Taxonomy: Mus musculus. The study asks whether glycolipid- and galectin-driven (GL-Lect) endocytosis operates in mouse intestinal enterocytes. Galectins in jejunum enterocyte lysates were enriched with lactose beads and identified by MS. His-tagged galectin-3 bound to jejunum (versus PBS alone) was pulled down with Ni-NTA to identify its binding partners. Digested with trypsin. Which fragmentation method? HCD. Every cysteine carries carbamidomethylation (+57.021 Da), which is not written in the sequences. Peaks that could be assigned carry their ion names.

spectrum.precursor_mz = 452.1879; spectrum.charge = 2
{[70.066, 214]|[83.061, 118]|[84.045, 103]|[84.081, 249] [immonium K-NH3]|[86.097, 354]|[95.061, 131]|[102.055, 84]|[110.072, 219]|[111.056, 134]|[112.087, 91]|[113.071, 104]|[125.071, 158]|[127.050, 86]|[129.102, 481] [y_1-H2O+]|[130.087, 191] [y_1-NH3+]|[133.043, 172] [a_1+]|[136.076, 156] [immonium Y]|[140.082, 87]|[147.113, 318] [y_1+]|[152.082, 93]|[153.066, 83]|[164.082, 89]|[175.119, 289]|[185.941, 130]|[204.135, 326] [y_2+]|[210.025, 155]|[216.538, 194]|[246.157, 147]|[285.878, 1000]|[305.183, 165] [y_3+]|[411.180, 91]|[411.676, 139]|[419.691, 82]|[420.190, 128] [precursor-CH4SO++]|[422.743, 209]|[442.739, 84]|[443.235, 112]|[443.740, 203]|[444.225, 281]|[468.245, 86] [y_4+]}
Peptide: CGM[Oxidation]AYTGK (confidence 0.99)
Theoretical neutral mass: 902.3626 Da; Error: -1.5 ppm; Explained intensity: 30%; Cleavages seen: 4 of 7; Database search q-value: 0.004; Observed mass: 902.361 Da; Specificity: one end was not made by the enzyme